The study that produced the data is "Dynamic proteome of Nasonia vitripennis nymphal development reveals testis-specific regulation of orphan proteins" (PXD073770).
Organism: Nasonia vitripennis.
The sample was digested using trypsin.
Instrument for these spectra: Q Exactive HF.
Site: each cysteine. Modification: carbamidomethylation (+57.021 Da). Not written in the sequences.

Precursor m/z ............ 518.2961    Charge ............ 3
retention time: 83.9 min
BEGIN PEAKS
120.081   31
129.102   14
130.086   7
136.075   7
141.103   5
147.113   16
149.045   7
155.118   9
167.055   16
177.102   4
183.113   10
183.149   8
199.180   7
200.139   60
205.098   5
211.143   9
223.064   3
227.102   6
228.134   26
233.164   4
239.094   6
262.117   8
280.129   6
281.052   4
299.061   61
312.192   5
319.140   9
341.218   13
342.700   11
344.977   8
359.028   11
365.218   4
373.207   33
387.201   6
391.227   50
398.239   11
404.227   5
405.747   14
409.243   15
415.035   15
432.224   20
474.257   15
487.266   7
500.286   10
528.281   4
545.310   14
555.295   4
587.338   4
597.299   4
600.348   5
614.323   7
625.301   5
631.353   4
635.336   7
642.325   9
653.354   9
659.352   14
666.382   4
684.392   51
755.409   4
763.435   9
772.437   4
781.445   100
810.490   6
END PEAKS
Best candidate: NILGFNIPPLTPEK
P(correct): 99%
PTMs: none
Elemental formula: C73H117N17O20
Monoisotopic mass: 1551.8661 Da
Precursor mass error: +0.3 ppm
Matched intensity: 70%
Cleavages seen: 11 of 13
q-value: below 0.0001
Protein match: Uncharacterized protein (100118565, A0A7M6UW47)
Residues: 387-400
Protein's organism: Nasonia vitripennis
Observed mass: 1551.866 Da
Fragment assignments: [(120.081, "immonium F"), (129.102, "y1-H2O"), (130.086, "y1-NH3"), (147.113, "y1"), (177.102, "int. GF-CO"), (183.149, "int. IP-CO"), (200.139, "a2"), (205.098, "int. GF"), (211.143, "int. IP"), (227.102, "int. PE"), (228.134, "b2"), (262.117, "int. FN"), (312.192, "int. PLT"), (319.140, "int. GFN"), (341.218, "b3"), (342.700, "y6++"), (373.207, "y3"), (391.227, "y7++"), (398.239, "b4"), (409.243, "int. PPLT"), (432.224, "int. LGFN"), (474.257, "y4"), (528.281, "b5-NH3"), (545.310, "b5"), (587.338, "y5"), (631.353, "a6"), (635.336, "int. PPLTPE"), (642.325, "b6-NH3"), (659.352, "b6"), (666.382, "y6-H2O"), (684.392, "y6"), (755.409, "b7-NH3"), (763.435, "y7-H2O"), (772.437, "b7"), (781.445, "y7")]